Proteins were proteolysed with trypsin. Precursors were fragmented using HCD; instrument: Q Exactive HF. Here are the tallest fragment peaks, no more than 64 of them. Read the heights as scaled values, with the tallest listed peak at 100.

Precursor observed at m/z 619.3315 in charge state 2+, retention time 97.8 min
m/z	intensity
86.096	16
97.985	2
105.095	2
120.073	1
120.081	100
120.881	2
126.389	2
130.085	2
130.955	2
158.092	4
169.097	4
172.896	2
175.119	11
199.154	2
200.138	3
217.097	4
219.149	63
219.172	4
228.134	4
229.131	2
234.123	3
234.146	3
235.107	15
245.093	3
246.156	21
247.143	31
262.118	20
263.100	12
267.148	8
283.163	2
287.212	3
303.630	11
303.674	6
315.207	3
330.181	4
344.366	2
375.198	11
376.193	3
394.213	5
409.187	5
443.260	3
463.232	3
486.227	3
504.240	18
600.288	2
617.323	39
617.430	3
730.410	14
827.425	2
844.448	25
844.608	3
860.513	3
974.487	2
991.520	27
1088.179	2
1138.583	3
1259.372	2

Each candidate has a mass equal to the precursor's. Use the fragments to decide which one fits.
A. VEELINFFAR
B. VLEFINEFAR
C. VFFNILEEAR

Option: C; peptide: VFFNILEEAR. Number of matched b and y ions: 3 for A, 4 for B and 11 for C.

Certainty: high
Ions assigned: immonium F (120.08), a2 (219.15), y5 (617.32), b2 (247.14), y8 (991.52), y7 (844.45), y2 (246.16), int FN (262.12), y4 (504.24), immonium L/I (86.10), y6 (730.41), y1 (175.12), y3 (375.20), int FFN (409.19), b3 (394.21), int NI (228.13), y1-NH3 (158.09), y9 (1138.58), int NI-CO (200.14), y4-H2O (486.23), int FN-CO (234.12), b8-H2O (974.49), b2-H2O (229.13), y7-NH3 (827.43)